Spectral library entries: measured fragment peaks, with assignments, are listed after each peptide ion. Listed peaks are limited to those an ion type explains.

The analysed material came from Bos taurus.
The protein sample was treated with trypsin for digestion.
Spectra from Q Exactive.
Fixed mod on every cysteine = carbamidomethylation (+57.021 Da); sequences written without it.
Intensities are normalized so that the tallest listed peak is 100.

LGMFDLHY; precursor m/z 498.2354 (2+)
#1 86.10[100] "imm. L/I"
#2 104.05[34] "imm. M"
#3 110.07[29] "imm. H"
#4 120.08[7] "imm. F"
#5 143.12[7] "a2"
#6 171.11[9] "b2"
#7 251.15[7] "internal LH"
#8 301.13[4] "y2-H2O"
#9 319.14[33] "y2"
#10 432.22[7] "y3"
#11 882.38[7] "y7"
How sure: 99%

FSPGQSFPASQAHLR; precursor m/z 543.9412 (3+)
#1 120.08[63] "imm. F"
#2 127.09[11] "internal PG-CO"
#3 155.08[10] "internal PG"
#4 157.10[19] "internal SP-CO"
#5 169.10[11] "internal PA"
#6 175.12[23] "y1"
#7 185.09[20] "internal SP"
#8 207.11[25] "a2"
#9 256.13[32] "internal PAS"
#10 283.14[21] "internal PGQ"
#11 425.26[21] "y3"
#12 440.24[33] "y8++"
#13 496.30[22] "y4"
#14 517.24[18] "b5"
#15 711.39[38] "y6"
#16 782.42[20] "y7"
#17 879.48[100] "y8"
How sure: 99%

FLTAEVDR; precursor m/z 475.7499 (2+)
#1 72.08[5] "imm. V"
#2 74.06[5] "imm. T"
#3 84.04[4] "imm. E-H2O"
#4 86.10[34] "imm. L/I"
#5 102.05[4] "imm. E"
#6 120.08[100] "imm. F"
#7 145.10[2] "internal TA-CO"
#8 173.09[4] "internal TA"
#9 175.12[17] "y1"
#10 233.16[27] "a2"
#11 261.16[5] "b2"
#12 389.21[5] "y3"
#13 518.25[6] "y4"
#14 589.29[11] "y5"
#15 690.34[38] "y6"
How sure: 99%

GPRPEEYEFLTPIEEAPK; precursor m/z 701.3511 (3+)
#1 147.11[5] "y1"
#2 183.15[17] "internal PI-CO"
#3 199.11[8] "internal TP"
#4 211.14[9] "internal PI"
#5 215.14[11] "internal LT"
#6 244.16[26] "y2"
#7 259.09[4] "internal EE"
#8 265.12[6] "internal EY-CO"
#9 293.11[7] "internal EY"
#10 311.18[7] "b3"
#11 315.20[15] "y3"
#12 330.13[10] "internal EEA"
#13 340.19[15] "internal PIE"
#14 392.21[9] "y7++"
#15 444.24[12] "y4"
#16 469.23[14] "internal PIEE"
#17 479.72[13] "b8++"
#18 537.28[6] "b5"
#19 540.27[20] "internal PIEEA"
#20 573.29[24] "y5"
#21 666.32[29] "b6"
#22 686.37[13] "y6"
#23 783.42[79] "y7"
#24 801.38[10] "a7"
#25 829.38[25] "b7"
#26 884.47[33] "y8"
#27 930.43[22] "a8"
#28 958.42[100] "b8"
#29 997.55[10] "y9"
#30 1077.50[24] "a9"
#31 1105.49[47] "b9"
#32 1190.57[11] "a10"
#33 1218.57[8] "b10"
How sure: 99%